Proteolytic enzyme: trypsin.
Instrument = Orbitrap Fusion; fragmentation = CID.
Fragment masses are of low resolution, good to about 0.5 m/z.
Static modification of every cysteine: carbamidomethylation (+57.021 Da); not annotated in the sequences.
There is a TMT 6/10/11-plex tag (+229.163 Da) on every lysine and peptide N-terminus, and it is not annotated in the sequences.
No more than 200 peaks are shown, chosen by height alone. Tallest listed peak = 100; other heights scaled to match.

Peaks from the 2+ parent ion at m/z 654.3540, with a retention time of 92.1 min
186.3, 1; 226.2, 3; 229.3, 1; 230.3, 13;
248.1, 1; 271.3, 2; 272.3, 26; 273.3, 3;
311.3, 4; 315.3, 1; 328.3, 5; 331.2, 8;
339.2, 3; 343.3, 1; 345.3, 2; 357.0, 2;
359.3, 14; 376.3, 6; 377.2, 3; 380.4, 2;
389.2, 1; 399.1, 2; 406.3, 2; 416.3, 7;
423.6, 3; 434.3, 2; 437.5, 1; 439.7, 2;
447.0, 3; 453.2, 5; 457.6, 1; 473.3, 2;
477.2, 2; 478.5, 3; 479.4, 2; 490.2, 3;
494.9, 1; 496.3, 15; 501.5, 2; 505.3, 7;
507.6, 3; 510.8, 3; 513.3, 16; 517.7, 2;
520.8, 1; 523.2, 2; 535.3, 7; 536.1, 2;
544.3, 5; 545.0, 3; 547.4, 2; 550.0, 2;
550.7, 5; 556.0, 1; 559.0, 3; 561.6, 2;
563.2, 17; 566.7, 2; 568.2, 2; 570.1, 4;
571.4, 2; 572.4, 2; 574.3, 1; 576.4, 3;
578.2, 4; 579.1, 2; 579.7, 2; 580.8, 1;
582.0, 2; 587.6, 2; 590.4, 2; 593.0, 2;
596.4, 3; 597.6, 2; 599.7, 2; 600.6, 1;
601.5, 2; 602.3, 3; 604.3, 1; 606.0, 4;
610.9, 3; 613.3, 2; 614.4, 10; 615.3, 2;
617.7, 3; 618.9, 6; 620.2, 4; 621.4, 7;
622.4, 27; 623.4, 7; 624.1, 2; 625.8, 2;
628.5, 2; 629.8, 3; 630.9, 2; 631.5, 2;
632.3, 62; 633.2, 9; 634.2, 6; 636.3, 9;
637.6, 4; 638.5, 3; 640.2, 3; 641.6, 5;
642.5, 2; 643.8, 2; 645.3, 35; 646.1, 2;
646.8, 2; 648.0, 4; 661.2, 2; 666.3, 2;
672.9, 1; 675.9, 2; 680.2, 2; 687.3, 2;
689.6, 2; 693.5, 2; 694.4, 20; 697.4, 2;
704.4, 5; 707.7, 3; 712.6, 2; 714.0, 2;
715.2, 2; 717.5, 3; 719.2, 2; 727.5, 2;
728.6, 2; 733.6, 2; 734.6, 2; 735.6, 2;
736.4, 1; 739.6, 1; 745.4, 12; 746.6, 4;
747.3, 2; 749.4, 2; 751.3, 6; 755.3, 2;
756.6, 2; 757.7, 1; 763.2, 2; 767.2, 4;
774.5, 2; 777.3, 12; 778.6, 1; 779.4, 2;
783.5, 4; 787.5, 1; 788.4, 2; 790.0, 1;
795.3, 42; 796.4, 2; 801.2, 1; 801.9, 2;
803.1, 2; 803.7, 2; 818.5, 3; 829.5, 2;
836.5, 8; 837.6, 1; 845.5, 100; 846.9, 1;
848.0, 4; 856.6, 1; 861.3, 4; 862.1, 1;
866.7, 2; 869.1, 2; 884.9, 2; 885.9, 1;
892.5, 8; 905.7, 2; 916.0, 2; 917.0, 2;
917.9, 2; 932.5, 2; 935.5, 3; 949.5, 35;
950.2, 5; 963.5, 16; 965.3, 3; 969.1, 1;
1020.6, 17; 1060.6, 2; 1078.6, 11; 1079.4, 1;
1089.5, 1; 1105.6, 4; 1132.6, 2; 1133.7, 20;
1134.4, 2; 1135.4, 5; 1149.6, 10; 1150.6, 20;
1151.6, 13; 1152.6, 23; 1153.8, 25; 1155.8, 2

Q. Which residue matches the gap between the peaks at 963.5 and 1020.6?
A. The gap equals 57.1 and corresponds to glycine (G), which has a residue mass of 57.0.

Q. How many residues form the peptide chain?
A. The peptide has 10 residues.

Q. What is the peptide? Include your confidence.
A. EGFMTPAGLR
Conf.: 99%

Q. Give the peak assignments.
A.
m/z 513.3: y5
m/z 614.4: y6
m/z 745.4: y7
m/z 949.5: y9
m/z 359.3: b1
m/z 563.2: b3
m/z 694.4: b4
m/z 795.3: b5
m/z 963.5: b7
m/z 1020.6: b8
m/z 1133.7: b9
m/z 328.3: y3-NH3
m/z 496.3: y5-NH3
m/z 596.4: y6-H2O
m/z 777.3: b5-H2O
m/z 331.2: a1
m/z 535.3: a3
m/z 892.5: y8 or b6
m/z 645.3: p-H2O++
m/z 615.3: y6 13C
m/z 746.6: y7 13C
m/z 796.4: b5 13C

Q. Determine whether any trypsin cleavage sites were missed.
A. Missed cleavages: none.

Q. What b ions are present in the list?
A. b1, b3, b4, b5, b7, b8 and b9.

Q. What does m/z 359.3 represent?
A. The annotation at m/z 359.3 is b1, which stands for the first residue (E), charge 1+.

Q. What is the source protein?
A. Methylated-DNA--protein-cysteine methyltransferase (PAPYR_3232, A0ABQ8UTA9), residues 107 to 116.